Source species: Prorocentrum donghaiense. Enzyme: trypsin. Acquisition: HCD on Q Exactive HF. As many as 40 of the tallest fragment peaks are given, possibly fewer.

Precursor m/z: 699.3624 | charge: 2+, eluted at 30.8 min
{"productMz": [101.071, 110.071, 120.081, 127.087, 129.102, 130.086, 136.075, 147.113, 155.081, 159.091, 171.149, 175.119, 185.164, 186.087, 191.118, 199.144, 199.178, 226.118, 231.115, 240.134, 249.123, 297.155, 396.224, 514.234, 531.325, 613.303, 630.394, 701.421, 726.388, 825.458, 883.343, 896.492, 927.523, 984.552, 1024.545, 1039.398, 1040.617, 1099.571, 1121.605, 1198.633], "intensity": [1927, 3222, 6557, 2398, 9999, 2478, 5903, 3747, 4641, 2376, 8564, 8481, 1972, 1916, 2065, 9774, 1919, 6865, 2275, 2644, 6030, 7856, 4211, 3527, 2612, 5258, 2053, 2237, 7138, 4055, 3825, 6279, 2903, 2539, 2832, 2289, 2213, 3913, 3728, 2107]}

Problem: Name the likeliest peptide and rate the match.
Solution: EFPGAAVIVSHDR
Estimated confidence: firm, 99%

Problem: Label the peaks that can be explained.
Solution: y1 at 175.119, y4 at 514.234, y5 at 613.303, y6 at 726.388, y7 at 825.458, y8 at 896.492, y10 at 1024.545, y11 at 1121.605, a2 at 249.123, int. PGA at 226.118, int. PGAA at 297.155, int. PGAAV at 396.224, imm. H at 110.071, imm. F at 120.081

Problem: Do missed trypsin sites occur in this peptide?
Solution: The peptide contains none.

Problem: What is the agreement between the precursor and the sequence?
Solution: Computed m/z 699.3622, giving +0.2 ppm error.

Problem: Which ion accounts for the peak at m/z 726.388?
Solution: mz=726.388; ion=y6; description=the last 6 residues (IVSHDR), charge 1+

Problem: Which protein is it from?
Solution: ABC transporter domain-containing protein (PCOR1329_LOCUS19083, A0ABN9RCJ6, Prorocentrum cordatum), residues 447 to 459.